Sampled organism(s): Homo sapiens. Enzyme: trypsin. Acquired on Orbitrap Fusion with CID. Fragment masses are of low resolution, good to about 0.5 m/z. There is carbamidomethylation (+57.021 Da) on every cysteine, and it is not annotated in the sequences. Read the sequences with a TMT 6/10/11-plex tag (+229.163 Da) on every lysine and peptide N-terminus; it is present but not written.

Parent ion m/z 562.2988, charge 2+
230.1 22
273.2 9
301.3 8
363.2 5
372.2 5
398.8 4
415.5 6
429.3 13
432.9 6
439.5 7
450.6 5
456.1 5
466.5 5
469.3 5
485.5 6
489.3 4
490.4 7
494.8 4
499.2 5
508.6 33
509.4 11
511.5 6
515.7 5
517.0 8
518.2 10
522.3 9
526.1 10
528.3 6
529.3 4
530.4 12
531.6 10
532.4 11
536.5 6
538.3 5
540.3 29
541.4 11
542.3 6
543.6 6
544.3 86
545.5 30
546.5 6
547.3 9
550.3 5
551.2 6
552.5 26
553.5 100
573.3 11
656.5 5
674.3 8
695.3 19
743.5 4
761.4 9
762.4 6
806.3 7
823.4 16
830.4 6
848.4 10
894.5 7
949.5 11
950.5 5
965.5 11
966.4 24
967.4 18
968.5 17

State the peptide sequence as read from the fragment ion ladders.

With m/z 562.2988 and charge 2+, the precursor has a neutral mass of 1122.583 Da.

y ladder, starting at 19.018 for water plus a proton, read from the C-terminus:
y ion 363.2: +344.2 = a stretch of undetermined residues
y ion 695.3: +332.1 = a stretch of undetermined residues
y ion 823.4: +128.1 = Q
From the end of the y ladder to the whole peptide (MH+): 300.2 = A with the terminal +229.16

In the b series, reading runs from the N-terminus and begins at a proton (1.007):
b1 301.3: +300.3 = A with the terminal +229.16
b2 429.3: +128.0 = Q
b4 573.3: +144.0 = maybe G + S; order not shown
b5 674.3: +101.0 = T
b6 761.4: +87.1 = S
b7 848.4: +87.0 = S
b8 949.5: +101.1 = T
Subtract the last b ion from the whole peptide (MH+, less water): 156.1 = R

The steps fix AQ<144.0>TSSTR, where a mass stands for residues that they leave open.

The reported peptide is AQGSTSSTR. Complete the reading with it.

GS accounts for the 144.0 gap (calc. 144.053).
Its calculated mass is 1122.583 Da, and the precursor gives 1122.583.

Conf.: almost certain, 99%
Peak labels: precursor-H2O(2+) 553.5, y7 695.3, y8 823.4, b2 429.3, b4 573.3, b8 949.5, b7 848.4, b6 761.4, a1 273.2, b1 301.3, b5 674.3, b7-H2O 830.4, b3-NH3 469.3, y3 363.2, b8 iso1 950.5, b6-H2O 743.5